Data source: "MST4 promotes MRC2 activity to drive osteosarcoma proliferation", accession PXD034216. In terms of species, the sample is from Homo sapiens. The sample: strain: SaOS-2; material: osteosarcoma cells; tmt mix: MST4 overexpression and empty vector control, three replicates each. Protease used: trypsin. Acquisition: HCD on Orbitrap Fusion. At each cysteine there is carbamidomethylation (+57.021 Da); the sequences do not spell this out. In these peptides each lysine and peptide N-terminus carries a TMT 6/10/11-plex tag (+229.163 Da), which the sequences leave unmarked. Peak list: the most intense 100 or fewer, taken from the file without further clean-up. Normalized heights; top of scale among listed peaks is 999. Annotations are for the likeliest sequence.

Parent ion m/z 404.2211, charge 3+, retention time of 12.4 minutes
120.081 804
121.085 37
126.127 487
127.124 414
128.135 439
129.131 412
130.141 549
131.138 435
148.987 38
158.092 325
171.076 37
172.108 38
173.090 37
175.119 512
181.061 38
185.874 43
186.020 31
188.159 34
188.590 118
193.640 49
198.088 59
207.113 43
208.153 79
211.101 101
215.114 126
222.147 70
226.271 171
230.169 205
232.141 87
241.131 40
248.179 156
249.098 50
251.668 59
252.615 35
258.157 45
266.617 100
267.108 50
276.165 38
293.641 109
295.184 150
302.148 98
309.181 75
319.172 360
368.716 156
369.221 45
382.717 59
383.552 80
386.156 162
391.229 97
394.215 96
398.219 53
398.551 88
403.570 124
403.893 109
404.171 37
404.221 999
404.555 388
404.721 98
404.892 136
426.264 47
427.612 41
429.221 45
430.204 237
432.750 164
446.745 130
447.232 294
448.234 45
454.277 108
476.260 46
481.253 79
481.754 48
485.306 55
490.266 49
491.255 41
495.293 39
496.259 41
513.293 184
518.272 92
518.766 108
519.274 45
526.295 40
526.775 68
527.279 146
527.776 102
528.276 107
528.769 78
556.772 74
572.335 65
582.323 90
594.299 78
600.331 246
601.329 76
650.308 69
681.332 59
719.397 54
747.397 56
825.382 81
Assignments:
y1	175.119
y2	232.141
y3	319.172
y4	447.232
y5	594.299
y6	681.332
y8	825.382
b1^2	193.640
b2^2	222.147
b4^2	309.181
b5^2	382.717
b6^2	446.745
b7^2	490.266
b8^2	518.766
y1-NH3	158.092
y2-NH3	215.114
y3-NH3	302.148
y4-H2O	429.221
y4-NH3	430.204
b2-NH3	426.264
b3-NH3	513.293
b4-NH3	600.331
b5-NH3	747.397
b7-H2O^2	481.253
precursor-H2O^3	398.219
precursor-NH3^3	398.551
precursor^3	404.221
imm. F	120.081
tag ion	230.169
reporter	126.127
reporter	127.124
reporter	128.135
reporter	129.131
reporter	130.141
reporter	131.138
imm. F iso1	121.085
precursor^3 iso1	404.555
precursor^3 iso2	404.892
y4 iso1	448.234
b7-H2O^2 iso1	481.754
b4-NH3 iso1	601.329
Top candidate: RGSSFQSGR (99%)
Formula: C47[13C]4H84N17[15N]O16
Calculated mass: 1209.6417 Da
Cleavages seen: 8 of 8
Protein: Exocyst complex component 2 (EXOC2, Q96KP1)
Residues: 429-437
Organism: Homo sapiens
Measured neutral mass: 1209.641 Da
Residues whose order the peaks leave open: none